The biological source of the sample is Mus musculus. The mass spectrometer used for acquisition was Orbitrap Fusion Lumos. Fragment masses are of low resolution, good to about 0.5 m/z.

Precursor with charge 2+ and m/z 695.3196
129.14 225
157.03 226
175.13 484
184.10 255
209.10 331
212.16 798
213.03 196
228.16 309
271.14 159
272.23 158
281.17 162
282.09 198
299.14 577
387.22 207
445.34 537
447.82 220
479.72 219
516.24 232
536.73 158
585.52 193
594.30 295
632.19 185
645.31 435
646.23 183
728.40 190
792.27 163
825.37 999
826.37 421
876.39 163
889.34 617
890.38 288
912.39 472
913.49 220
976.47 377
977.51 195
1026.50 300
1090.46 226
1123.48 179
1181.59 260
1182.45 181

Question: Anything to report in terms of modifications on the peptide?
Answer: Yes, it carries oxidation on M7.

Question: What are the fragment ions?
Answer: 387.22 y3 +IVR, 516.24 y4 +E, 645.31 y5 +E, 792.27 y6 +M[Oxidation], 889.34 y7 +P, 445.34 y7(2+), 976.47 y8 +S, 1090.46 y9 +N, 594.30 y10(2+) +P, 157.03 y1-H2O, 479.72 y8-H2O(2+), 536.73 y9-H2O(2+), 282.09 b3-H2O, 175.13 y1 or a2, 646.23 y5 13C, 890.38 y7 13C, 977.51 y8 13C

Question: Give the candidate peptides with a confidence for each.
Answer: SDPNSPM[Oxidation]EEIVR, probability 99%

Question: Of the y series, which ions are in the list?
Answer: y3, y4, y5, y6, y7, y8, y9 and y10.

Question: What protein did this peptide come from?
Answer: Voltage-gated potassium channel subunit beta-3 (Kcnab3, P97382), residues 46 to 57.

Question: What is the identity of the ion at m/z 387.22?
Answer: m/z 387.22 = y3; the last 3 residues (IVR), charge 1+.